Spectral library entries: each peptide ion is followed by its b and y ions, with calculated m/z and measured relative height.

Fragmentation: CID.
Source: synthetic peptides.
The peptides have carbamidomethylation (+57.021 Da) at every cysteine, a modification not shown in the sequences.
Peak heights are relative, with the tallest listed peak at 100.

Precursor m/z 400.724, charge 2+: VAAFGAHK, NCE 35
147.113 (4) [y1]
171.113 (36) [b2]
242.150 (14) [b3]
280.153 (2) [y5++]
284.172 (4) [y2]
315.672 (41) [y6++]
351.190 (41) [y7++]
355.209 (3) [y3]
389.218 (5) [b4]
412.230 (22) [y4]
446.240 (1) [b5]
517.277 (2) [b6]
559.299 (30) [y5]
630.336 (100) [y6]
654.336 (8) [b7]
701.373 (17) [y7]

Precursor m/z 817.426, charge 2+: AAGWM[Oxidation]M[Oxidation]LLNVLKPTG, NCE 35
274.140 (54) [y3]
386.182 (2) [b4]
402.235 (45) [y4]
477.803 (1) [y9++]
515.319 (20) [y5]
533.218 (4) [b5]
551.320 (1) [y10++]
614.387 (11) [y6]
680.253 (8) [b6]
680.859 (4) [b12++]
717.878 (7) [y12++]
728.430 (32) [y7]
729.386 (20) [b13++]
746.389 (51) [y13++]
779.910 (32) [b14++]
793.337 (16) [b7]
841.514 (8) [y8]
906.421 (25) [b8]
954.598 (5) [y9]
1020.464 (15) [b9]
1101.634 (8) [y10]
1119.533 (41) [b10]
1232.617 (99) [b11]
1248.669 (10) [y11]
1360.712 (100) [b12]
1457.764 (1) [b13]
1491.770 (1) [y13]

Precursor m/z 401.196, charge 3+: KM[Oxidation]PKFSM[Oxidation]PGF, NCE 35
166.086 (36) [y1]
187.099 (1) [b3++]
223.108 (2) [y2]
251.146 (1) [b4++]
276.138 (8) [b2]
320.160 (10) [y3]
368.197 (2) [b6++]
373.190 (2) [b3]
415.199 (1) [y7++]
441.714 (21) [b7++]
463.726 (1) [y8++]
490.241 (4) [b8++]
501.285 (2) [b4]
518.751 (100) [b9++]
537.243 (2) [y9++]
554.228 (1) [y5]
648.354 (1) [b5]
701.296 (1) [y6]
829.391 (1) [y7]
882.421 (1) [b7]
926.444 (1) [y8]

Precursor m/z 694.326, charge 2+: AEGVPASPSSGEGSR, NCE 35
201.087 (1) [b2]
258.108 (5) [b3]
319.172 (1) [y3]
340.154 (1) [y7++]
357.177 (17) [b4]
388.680 (1) [y8++]
432.196 (1) [y9++]
448.215 (1) [y4]
454.230 (1) [b5]
505.237 (1) [y5]
516.241 (36) [y11++]
525.267 (2) [b6]
565.775 (1) [y12++]
592.269 (1) [y6]
594.286 (4) [y13++]
612.299 (4) [b7]
658.807 (1) [y14++]
679.301 (1) [y7]
709.352 (1) [b8]
776.353 (11) [y8]
796.384 (1) [b9]
863.385 (5) [y9]
883.416 (1) [b10]
934.422 (1) [y10]
940.437 (1) [b11]
1031.475 (100) [y11]
1069.480 (1) [b12]
1126.501 (1) [b13]
1130.544 (1) [y12]
1187.565 (1) [y13]
1213.533 (1) [b14]

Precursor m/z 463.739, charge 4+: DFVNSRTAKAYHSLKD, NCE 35
131.574 (1) [y2++]
134.045 (1) [y1]
200.443 (1) [y5+++]
231.632 (1) [y4++]
254.798 (1) [y6+++]
262.140 (1) [y2]
263.103 (6) [b2]
300.161 (1) [y5++]
321.175 (1) [y8+++]
340.514 (1) [b9+++]
344.854 (1) [y9+++]
360.177 (1) [b6++]
362.171 (1) [b3]
364.193 (1) [b10+++]
375.224 (1) [y3]
378.536 (1) [y10+++]
381.693 (1) [y6++]
410.701 (1) [b7++]
417.211 (1) [y7++]
418.547 (1) [b11+++]
430.570 (3) [y11+++]
446.220 (1) [b8++]
459.581 (1) [y12+++]
462.256 (1) [y4]
476.214 (1) [b4]
481.259 (1) [y8++]
493.244 (1) [b13+++]
510.267 (1) [b9++]
516.777 (1) [y9++]
530.939 (100) [b14+++]
563.246 (1) [b5]
567.301 (1) [y10++]
579.641 (3) [y15+++]
599.315 (1) [y5]
627.317 (1) [b11++]
645.352 (1) [y11++]
688.868 (1) [y12++]
695.847 (1) [b12++]
719.347 (1) [b6]
739.363 (1) [b13++]
745.889 (1) [y13++]
762.378 (1) [y6]
795.905 (1) [b14++]
820.395 (1) [b7]
833.415 (1) [y7]
891.432 (1) [b8]
961.510 (1) [y8]
1019.527 (1) [b9]
1253.627 (1) [b11]

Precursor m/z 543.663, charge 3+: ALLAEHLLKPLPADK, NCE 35
167.092 (1) [y3++]
185.128 (21) [b2]
262.140 (1) [y2]
272.160 (1) [y5++]
298.213 (9) [b3]
318.179 (1) [b6++]
320.687 (8) [y6++]
333.177 (1) [y3]
369.250 (3) [b4]
374.721 (1) [b7++]
384.734 (6) [y7++]
430.230 (9) [y4]
431.263 (2) [b8++]
441.276 (2) [y8++]
495.311 (5) [b9++]
497.818 (3) [y9++]
498.292 (4) [b5]
543.837 (1) [b10++]
566.348 (10) [y10++]
600.379 (1) [b11++]
630.869 (23) [y11++]
635.351 (2) [b6]
640.366 (34) [y6]
648.906 (2) [b12++]
666.388 (100) [y12++]
684.424 (2) [b13++]
741.938 (18) [b14++]
748.435 (4) [b7]
768.461 (3) [y7]
779.472 (6) [y14++]
861.519 (21) [b8]
881.545 (3) [y8]
989.614 (3) [b9]
994.630 (1) [y9]
1086.667 (1) [b10]
1131.688 (1) [y10]
1199.751 (1) [b11]
1260.731 (1) [y11]

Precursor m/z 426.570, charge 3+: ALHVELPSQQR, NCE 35
152.092 (1) [y2++]
175.119 (5) [y1]
185.128 (4) [b2]
211.132 (2) [b4++]
216.122 (2) [y3++]
275.653 (2) [b5++]
303.178 (8) [y2]
308.164 (100) [y5++]
322.187 (11) [b3]
332.195 (33) [b6++]
364.706 (5) [y6++]
380.721 (24) [b7++]
424.237 (1) [b8++]
431.236 (1) [y3]
488.267 (5) [b9++]
518.268 (27) [y4]
547.291 (2) [y9++]
550.298 (17) [b5]
552.296 (4) [b10++]
603.833 (1) [y10++]
615.321 (13) [y5]
663.382 (72) [b6]
760.435 (1) [b7]
847.467 (1) [b8]

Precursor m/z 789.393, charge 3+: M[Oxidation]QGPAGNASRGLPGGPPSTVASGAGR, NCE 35
276.101 (5) [b2]
303.178 (1) [y3]
309.172 (1) [y7++]
333.123 (3) [b3]
360.199 (1) [y4]
403.212 (1) [y9++]
430.175 (1) [b4]
447.231 (3) [y5]
493.727 (4) [b10++]
500.265 (23) [y11++]
501.213 (3) [b5]
518.268 (5) [y6]
522.238 (5) [b11++]
528.775 (3) [y12++]
557.286 (4) [y13++]
558.234 (3) [b6]
578.780 (22) [b12++]
605.812 (100) [y14++]
617.337 (5) [y7]
627.306 (4) [b13++]
655.817 (6) [b14++]
662.354 (4) [y15++]
672.277 (2) [b7]
684.328 (21) [b15++]
690.865 (4) [y16++]
718.384 (8) [y8]
743.314 (6) [b8]
768.916 (15) [y17++]
781.381 (6) [b17++]
805.416 (2) [y9]
812.432 (5) [y18++]
824.897 (2) [b18++]
830.346 (2) [b9]
847.950 (8) [y19++]
875.420 (3) [b19++]
902.469 (8) [y10]
904.972 (6) [y20++]
933.482 (19) [y21++]
960.473 (8) [b21++]
969.001 (3) [y22++]
986.447 (2) [b10]
999.522 (14) [y11]
1017.527 (32) [y23++]
1032.500 (1) [b23++]
1043.469 (3) [b11]
1046.038 (49) [y24++]
1056.543 (5) [y12]
1096.529 (1) [b25++]
1113.565 (5) [y13]
1156.553 (33) [b12]
1210.617 (34) [y14]
1253.606 (1) [b13]
1310.627 (2) [b14]
1323.702 (1) [y15]
1367.648 (4) [b15]
1380.723 (1) [y16]

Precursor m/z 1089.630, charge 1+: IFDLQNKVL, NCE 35
359.265 (1) [y3]
376.187 (3) [b3]
473.308 (1) [y4]
489.271 (3) [b4]
601.367 (6) [y5]
617.329 (4) [b5]
714.451 (10) [y6]
731.372 (7) [b6]
829.478 (3) [y7]
859.467 (12) [b7]
958.536 (100) [b8]
976.546 (1) [y8]

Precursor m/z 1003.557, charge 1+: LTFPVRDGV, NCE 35
362.207 (1) [b3]
446.236 (6) [y4]
459.260 (3) [b4]
545.304 (1) [y5]
558.329 (2) [b5]
642.357 (30) [y6]
714.430 (34) [b6]
789.425 (22) [y7]
829.457 (100) [b7]
886.478 (39) [b8]
890.473 (6) [y8]

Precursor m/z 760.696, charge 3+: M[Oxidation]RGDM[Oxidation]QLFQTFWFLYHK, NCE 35
224.121 (1) [y3++]
284.172 (4) [y2]
304.144 (2) [b2]
312.117 (3) [b5++]
354.197 (2) [y5++]
361.165 (2) [b3]
376.147 (5) [b6++]
432.689 (11) [b7++]
447.235 (18) [y3]
447.237 (18) [y6++]
476.192 (4) [b4]
506.223 (8) [b8++]
520.771 (5) [y7++]
560.319 (17) [y4]
570.252 (11) [b9++]
571.295 (12) [y8++]
620.776 (13) [b10++]
623.228 (9) [b5]
707.388 (36) [y5]
708.859 (18) [y10++]
751.286 (100) [b6]
765.401 (3) [y11++]
787.350 (14) [b12++]
829.430 (6) [y12++]
860.884 (8) [b13++]
864.370 (33) [b7]
893.467 (52) [y6]
902.948 (9) [y13++]
917.426 (11) [b14++]
960.461 (14) [y14++]
998.958 (5) [b15++]
1011.439 (20) [b8]
1040.535 (29) [y7]
1067.487 (27) [b16++]
1139.497 (8) [b9]
1141.583 (34) [y8]
1240.545 (3) [b10]
1269.641 (13) [y9]
1387.613 (3) [b11]
1416.710 (9) [y10]
1529.794 (1) [y11]
1720.761 (1) [b13]

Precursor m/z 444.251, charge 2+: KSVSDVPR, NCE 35
175.119 (13) [y1]
201.621 (7) [b4++]
216.134 (6) [b2]
259.134 (1) [b5++]
272.172 (16) [y2]
287.153 (2) [y5++]
315.203 (7) [b3]
336.687 (3) [y6++]
357.195 (10) [b7++]
371.240 (67) [y3]
380.203 (12) [y7++]
402.235 (11) [b4]
486.267 (14) [y4]
517.262 (35) [b5]
573.299 (35) [y5]
616.330 (13) [b6]
672.367 (35) [y6]
713.383 (6) [b7]
759.400 (100) [y7]